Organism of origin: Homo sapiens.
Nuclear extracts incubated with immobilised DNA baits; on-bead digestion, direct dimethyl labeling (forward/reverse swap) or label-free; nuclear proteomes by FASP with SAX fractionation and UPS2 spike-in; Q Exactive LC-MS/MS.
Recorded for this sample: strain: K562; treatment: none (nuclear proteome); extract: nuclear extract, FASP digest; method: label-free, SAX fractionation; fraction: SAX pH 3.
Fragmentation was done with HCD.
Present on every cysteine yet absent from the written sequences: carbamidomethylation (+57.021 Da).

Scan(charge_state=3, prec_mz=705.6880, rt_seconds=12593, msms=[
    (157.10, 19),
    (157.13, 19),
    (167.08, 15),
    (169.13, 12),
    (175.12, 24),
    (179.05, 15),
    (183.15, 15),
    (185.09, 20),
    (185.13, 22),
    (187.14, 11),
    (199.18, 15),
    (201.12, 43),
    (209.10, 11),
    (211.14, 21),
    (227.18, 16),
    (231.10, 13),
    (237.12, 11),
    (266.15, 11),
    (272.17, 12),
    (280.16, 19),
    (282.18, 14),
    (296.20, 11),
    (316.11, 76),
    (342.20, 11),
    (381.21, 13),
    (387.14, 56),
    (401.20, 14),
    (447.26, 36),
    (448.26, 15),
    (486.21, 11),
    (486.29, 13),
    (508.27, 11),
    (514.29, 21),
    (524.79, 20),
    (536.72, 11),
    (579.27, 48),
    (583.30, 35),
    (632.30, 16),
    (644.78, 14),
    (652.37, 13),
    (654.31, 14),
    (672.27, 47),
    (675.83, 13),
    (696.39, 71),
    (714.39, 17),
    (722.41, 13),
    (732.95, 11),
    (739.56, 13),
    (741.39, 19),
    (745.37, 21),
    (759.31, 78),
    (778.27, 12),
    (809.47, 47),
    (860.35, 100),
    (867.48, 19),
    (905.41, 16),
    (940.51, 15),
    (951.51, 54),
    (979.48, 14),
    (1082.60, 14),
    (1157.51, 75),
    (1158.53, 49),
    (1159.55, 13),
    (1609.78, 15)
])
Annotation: 179.05 [y1+ +C], 316.11 [y2+ +H], 387.14 [y3+ +A], 486.21 [y4+ +V], 672.27 [y6+ +GE], 759.31 [y7+ +S], 860.35 [y8+ +T], 1157.51 [y11+ +PSL], 579.27 [y11++], 644.78 [y12++ +M], 185.13 [b2+ +LA], 401.20 [b4+ +TD], 514.29 [b5+ +L], 714.39 [b7+ +LS], 696.39 [b7-H2O+], 809.47 [b8-H2O+], 940.51 [b9-H2O+], 157.13 [a2+], 486.29 [a5+], 157.10 [int. PS-CO], 167.08 [int. PS-H2O], 185.09 [int. PS], 199.18 [int. LL-CO], 201.12 [int. LS], 209.10 [int. AH], 227.18 [int. LL], 342.20 [int. DLL]
Match: LATDLLSLMPSLTSGEVAHC (99%)
Mods: only the fixed ones
Chemical formula: C90H151N23O31S2
Calculated monoisotopic mass: 2114.0388 Da
Matched intensity: 58%
Source protein: FAST kinase domain-containing protein 4 (TBRG4, Q969Z0)
Protein's organism: Homo sapiens
Precursor neutral mass: 2114.042 Da